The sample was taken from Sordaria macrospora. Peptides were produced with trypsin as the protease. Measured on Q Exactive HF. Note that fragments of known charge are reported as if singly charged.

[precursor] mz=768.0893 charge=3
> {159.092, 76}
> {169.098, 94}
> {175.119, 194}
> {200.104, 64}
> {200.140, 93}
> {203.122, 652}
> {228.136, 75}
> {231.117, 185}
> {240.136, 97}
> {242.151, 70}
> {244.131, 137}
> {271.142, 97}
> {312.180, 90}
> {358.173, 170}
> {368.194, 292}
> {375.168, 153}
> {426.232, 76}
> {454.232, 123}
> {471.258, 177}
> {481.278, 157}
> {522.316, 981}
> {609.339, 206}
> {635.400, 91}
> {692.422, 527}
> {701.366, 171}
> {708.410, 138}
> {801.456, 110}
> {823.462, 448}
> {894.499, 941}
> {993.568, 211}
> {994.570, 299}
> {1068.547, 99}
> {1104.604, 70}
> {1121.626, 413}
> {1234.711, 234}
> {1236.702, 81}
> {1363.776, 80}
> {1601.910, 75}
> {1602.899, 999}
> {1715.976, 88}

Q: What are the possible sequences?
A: MVSGVNLPAAQLQVAMGIPLHR
Assignment confidence: 0.99

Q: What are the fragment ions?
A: 169.098 int PA, 175.119 y1, 200.104 int AQ, 200.140 int NL-CO, 203.122 a2, 228.136 int NL, 231.117 b2, 240.136 int PAA, 242.151 int QL, 244.131 int VSG, 271.142 int GVN, 312.180 y2, 358.173 int SGVN, 368.194 int PAAQ, 375.168 b4, 481.278 int PAAQL, 522.316 y4, 609.339 int PAAQLQ, 635.400 y5, 692.422 y6, 701.366 b7, 801.456 y15++, 823.462 y7, 894.499 y8, 993.568 y9, 1068.547 b11, 1104.604 y10-NH3, 1121.626 y10, 1234.711 y11, 1601.910 y15

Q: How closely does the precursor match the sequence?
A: Against the calculated m/z of 768.0889, the error is +0.5 ppm.

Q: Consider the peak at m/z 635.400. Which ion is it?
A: The signal at m/z 635.400 is annotated y5: the last 5 residues (IPLHR), charge 1+.